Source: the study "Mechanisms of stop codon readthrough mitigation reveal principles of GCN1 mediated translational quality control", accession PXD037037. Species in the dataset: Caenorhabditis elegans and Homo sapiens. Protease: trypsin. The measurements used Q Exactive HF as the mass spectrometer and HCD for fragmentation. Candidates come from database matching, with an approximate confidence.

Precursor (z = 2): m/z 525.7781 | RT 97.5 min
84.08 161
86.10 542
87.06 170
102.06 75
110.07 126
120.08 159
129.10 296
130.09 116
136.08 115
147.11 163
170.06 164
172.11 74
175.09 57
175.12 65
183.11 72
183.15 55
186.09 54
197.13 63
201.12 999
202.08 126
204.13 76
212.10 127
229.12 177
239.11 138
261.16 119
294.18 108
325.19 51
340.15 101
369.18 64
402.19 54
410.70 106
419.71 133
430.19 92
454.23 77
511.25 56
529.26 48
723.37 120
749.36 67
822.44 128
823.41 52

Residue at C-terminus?
Lysine (K).

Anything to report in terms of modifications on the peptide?
No, there is none to report.

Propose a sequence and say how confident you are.
#1 DIVTDNVFK [firm]

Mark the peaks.
imm. K-NH3: 84.08
imm. L/I: 86.10
imm. N: 87.06
imm. F: 120.08
y1-H2O: 129.10
y1-NH3: 130.09
y1: 147.11
a2: 201.12
b2: 229.12
y2: 294.18
internal-VTDN: 430.19
y6: 723.37
y7: 822.44

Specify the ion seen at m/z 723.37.
The peak at m/z 723.37 belongs to y6, i.e. the last 6 residues (TDNVFK), charge 1+.